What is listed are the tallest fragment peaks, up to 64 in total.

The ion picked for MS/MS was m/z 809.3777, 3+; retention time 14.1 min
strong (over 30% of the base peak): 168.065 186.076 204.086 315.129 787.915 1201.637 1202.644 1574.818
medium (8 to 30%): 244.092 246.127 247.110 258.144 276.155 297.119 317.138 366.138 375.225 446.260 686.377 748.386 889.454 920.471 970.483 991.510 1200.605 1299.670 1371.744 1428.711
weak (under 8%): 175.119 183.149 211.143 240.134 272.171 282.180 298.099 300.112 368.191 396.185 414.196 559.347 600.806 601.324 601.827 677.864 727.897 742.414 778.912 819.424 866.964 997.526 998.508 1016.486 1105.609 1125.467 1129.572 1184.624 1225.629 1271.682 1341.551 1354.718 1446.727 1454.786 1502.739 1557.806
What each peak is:
oxonium HexNAc: 204.086
Y1^2: 787.915
Y1: 1574.818
oxonium HexNAc-2H2O: 168.065
oxonium HexNAc-H2O: 186.076
Y2^2: 889.454
y2-H2O: 258.144
y2: 276.155
y3: 375.225
oxonium HexHexNAc: 366.138
y4: 446.260
Y3^2: 970.483
Y0: 1371.744
Y0^2: 686.377
b2: 317.138
b3-H2O: 396.185
int. PI-CO: 183.149
b9: 997.526
b2-NH3: 300.112
b3: 414.196
b11: 1225.629
y5: 559.347
int. PI: 211.143
Best hit: C[Carbamidomethyl]RPIN[Glycan:HexNAc2Hex4]ATLAVEK - fairly confident, 90%
Mods: carbamidomethylation on C1 and an N-glycan of composition HexNAc2Hex4 on N5 | Chemical formula: C98H168N20O48S | Calculated monoisotopic mass: 2425.1041 Da | Intensity explained: 55% | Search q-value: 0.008 | Residues whose order the peaks leave open: C1-R2, I4-T7

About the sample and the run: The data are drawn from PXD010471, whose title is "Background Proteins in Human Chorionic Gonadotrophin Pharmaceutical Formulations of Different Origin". Source organism: Homo sapiens. Cleaved with trypsin. Setup: Q Exactive, HCD.